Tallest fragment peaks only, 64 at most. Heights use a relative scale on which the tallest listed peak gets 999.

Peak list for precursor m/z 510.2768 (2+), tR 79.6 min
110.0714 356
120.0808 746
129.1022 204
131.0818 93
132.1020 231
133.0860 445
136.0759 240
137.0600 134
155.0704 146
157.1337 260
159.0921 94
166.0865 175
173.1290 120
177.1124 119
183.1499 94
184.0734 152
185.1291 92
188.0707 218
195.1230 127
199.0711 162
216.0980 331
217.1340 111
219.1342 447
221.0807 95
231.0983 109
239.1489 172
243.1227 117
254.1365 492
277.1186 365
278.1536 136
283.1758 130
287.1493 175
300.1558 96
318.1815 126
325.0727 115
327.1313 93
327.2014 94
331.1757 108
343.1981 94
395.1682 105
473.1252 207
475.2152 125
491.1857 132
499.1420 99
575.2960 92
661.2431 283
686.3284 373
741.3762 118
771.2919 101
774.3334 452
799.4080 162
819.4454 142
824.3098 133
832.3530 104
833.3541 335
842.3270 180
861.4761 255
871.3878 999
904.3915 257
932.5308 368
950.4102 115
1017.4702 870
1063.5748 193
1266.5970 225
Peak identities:
* 278.1536 = y2 +KM
* 861.4761 = y7
* 932.5308 = y8 +A
* 131.0818 = a2
Potential peptides: {"SADEIIIKM": "strong"}
Theoretical neutral mass: 1018.5369 Da
Error: +2.1 ppm
Cleavages seen: 3 of 8
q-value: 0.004
Species: Homo sapiens
Precursor neutral mass: 1018.539 Da

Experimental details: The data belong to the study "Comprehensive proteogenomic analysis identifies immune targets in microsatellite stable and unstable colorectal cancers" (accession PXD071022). In terms of species, the sample is from Homo sapiens. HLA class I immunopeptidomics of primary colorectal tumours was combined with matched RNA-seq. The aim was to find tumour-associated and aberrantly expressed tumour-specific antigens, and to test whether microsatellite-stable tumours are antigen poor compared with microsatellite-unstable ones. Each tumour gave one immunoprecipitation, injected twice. The sample: material: primary tumor tissue (rectum); clinical group: rectum adenocarcinoma; extract: HLA class I peptides (W6/32 immunoprecipitation). Prep note: protease digestion skipped. The mass spectrometer used for acquisition was Orbitrap Ascend.